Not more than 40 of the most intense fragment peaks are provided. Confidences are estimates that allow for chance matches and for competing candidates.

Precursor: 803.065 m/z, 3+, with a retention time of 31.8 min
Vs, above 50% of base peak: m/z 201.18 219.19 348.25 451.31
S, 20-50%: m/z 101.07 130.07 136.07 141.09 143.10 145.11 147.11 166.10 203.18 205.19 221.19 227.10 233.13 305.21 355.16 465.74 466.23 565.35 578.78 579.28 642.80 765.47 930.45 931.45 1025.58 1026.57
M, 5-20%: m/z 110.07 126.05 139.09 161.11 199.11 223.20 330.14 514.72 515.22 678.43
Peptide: (+304.21)-RDS(+79.97)GNNPEQPYSLNK(+304.21) (prob. 99%)
Modified residues: an iTRAQ 8-plex tag on the N-terminus, phosphorylation on S3 and an iTRAQ 8-plex tag on K15
Chemical formula: C85[13C]14H160N29[15N]2O36P
Theoretical neutral mass: 2406.1790 Da
Share of listed intensity explained: 32%
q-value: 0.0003
Protein: Isoform B of Microtubule-associated protein Jupiter (Jupiter, Q9I7K0-3)
Organism: Drosophila melanogaster
Observed mass: 2406.173 Da
Residues whose order the peaks leave open: R1-N6, P7-Q9, P10-Y11
Assigned peaks: imm(Q) = 101.07, imm(Y) = 136.07, whole tag = 305.21, y1 = 451.31, b6-H3PO4²⁺ = 465.74, b6²⁺ = 514.72, y2 = 565.35, b8-H3PO4²⁺ = 578.78, b9-H3PO4²⁺ = 642.80, y3 = 678.43, y4 = 765.47, b6-H3PO4 = 930.45, b6-H3PO4 isotope = 931.45, y6 = 1025.58

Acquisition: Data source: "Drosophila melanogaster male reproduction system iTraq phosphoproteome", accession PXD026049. Organism(s): Drosophila melanogaster. Recorded for this sample: material: male reproductive system (testis, accessory gland, ejaculatory duct, ejaculatory bulb); extract: TiO2 phosphopeptide enrichment; mixed conditions: Wolbachia wMel-infected and uninfected males, 3 replicates each. The proteins had been digested by trypsin. How were the spectra acquired? On Q Exactive HF, using HCD.